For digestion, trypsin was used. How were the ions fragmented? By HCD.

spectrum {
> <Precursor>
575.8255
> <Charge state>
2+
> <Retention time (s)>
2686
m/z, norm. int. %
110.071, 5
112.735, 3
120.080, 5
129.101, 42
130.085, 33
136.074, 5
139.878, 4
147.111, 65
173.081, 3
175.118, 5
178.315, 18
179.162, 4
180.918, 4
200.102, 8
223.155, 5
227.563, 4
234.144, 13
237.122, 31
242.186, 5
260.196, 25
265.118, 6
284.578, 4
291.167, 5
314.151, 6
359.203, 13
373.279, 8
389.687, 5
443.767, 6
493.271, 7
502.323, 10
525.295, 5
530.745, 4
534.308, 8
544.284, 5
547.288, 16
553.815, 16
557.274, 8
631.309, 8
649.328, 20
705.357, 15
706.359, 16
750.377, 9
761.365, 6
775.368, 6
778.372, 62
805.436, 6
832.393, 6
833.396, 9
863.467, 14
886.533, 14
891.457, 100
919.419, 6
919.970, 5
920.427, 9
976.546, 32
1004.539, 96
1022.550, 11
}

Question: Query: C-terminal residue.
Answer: K, lysine.

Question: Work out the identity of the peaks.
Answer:
  147.111 y(1) +K
  260.196 y(2) +L
  373.279 y(3) +L
  502.323 y(4) +E
  886.533 y(7) +LRD
  443.767 y(7)^2
  525.295 y(8)^2 +Y
  265.118 b(2) +TY
  534.308 b(4) +LR
  649.328 b(5) +D
  778.372 b(6) +E
  389.687 b(6)^2
  891.457 b(7) +L
  1004.539 b(8) +L
  129.101 y(1)-18
  130.085 y(1)-17
  242.186 y(2)-18
  631.309 b(5)-18
  237.122 a(2)
  750.377 a(6)
  976.546 a(8)
  136.074 immonium Y

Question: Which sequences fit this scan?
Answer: TYLRDELLK [99%]
Likely also present: HIELPDVSGGSSGQPSR [z=3] - y(1) 175.118, y(3) 359.203, y(5) 544.284, b(6) 705.357, y(8) 775.368, y(9) 832.393, y(10) 919.419